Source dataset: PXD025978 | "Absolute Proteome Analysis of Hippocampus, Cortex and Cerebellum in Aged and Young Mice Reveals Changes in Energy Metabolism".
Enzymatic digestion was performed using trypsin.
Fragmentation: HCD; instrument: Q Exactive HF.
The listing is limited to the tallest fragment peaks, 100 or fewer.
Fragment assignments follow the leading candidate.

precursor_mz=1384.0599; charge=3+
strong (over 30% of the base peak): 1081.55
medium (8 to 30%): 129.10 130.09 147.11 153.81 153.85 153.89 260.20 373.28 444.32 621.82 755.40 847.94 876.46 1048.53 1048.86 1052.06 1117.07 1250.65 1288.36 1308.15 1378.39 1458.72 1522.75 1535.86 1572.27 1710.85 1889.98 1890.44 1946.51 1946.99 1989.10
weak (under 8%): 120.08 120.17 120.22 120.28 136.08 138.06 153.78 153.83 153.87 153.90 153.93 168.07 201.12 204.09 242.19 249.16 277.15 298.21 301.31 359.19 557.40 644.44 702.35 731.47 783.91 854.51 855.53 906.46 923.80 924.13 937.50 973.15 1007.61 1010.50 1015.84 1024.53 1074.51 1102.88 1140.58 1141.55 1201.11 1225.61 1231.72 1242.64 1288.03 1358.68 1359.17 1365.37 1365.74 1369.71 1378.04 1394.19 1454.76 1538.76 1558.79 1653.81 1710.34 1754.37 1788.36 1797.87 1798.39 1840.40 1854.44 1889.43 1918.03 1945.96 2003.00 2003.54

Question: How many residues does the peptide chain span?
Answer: Peptide length = 40 residues.

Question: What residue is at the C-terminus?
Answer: Lysine, written K.

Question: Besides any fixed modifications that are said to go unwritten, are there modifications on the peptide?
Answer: Yes, namely acetylation on the N-terminus.

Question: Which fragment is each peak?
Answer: 129.10 = y1-H2O; 130.09 = y1-NH3; 136.08 = imm Y; 147.11 = y1; 201.12 = internal-IS; 242.19 = y2-H2O; 249.16 = internal-YI-CO; 260.20 = y2; 277.15 = internal-YI; 298.21 = internal-LAL; 359.19 = internal-SSLA; 373.28 = y3; 444.32 = y4; 557.40 = y5; 621.82 = b11²⁺; 644.44 = y6; 731.47 = y7; 755.40 = b14²⁺; 783.91 = b15²⁺; 847.94 = b16²⁺; 876.46 = b17²⁺; 1007.61 = y9; 1081.55 = b21²⁺; 1117.07 = b22²⁺; 1201.11 = b24²⁺; 1225.61 = b11-NH3; 1242.64 = b11; 1250.65 = b25²⁺; 1288.03 = y38³⁺; 1288.36 = y38³⁺ isotope; 1308.15 = b26²⁺; 1358.68 = b27²⁺; 1378.04 = p-H2O³⁺; 1378.39 = p-NH3³⁺; 1394.19 = b28²⁺; 1454.76 = y29²⁺; 1458.72 = b29²⁺; 1522.75 = b30²⁺; 1535.86 = y14; 1572.27 = b31²⁺; 1653.81 = b32²⁺; 1710.34 = b33²⁺; 1710.85 = b33²⁺ isotope; 1788.36 = b35-H2O²⁺; 1889.43 = b37²⁺; 1918.03 = y18; 1945.96 = b38²⁺; 1989.10 = y19

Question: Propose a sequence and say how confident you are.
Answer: [Acetyl]-MDRLLRLGGGMPGLGQGPPTDAPAVDTAEQVYISSLALLK (confidence 99%)